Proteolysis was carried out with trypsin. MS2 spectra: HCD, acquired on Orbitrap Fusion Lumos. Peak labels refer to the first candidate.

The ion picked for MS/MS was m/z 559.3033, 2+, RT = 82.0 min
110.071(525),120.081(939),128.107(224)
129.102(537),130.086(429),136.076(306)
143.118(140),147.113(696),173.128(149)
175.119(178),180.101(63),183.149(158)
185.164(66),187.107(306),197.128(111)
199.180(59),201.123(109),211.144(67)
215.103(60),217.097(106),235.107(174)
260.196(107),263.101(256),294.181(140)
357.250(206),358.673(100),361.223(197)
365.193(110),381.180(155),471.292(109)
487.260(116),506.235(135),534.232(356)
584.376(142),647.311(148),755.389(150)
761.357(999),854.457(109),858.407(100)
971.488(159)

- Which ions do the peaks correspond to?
  110.071 is imm(H), 129.102 is y1-H2O, 130.086 is y1-NH3, 147.113 is y1, 183.149 is internal PL-CO, 211.144 is internal PL, 260.196 is y2, 357.250 is y3, 361.223 is y6 2+, 365.193 is internal HLN, 381.180 is b7 2+, 471.292 is y4, 506.235 is a5, 534.232 is b5, 584.376 is y5, 647.311 is b6, 761.357 is b7, 858.407 is b8, 971.488 is b9

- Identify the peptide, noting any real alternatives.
  * [Gln->pyro-Glu]-QDGLHLNPLK - 99%

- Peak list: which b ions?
  b5, b6, b7, b8 and b9.

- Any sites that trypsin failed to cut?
  It has none.

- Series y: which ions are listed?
  y1, y2, y3, y4, y5 and y6.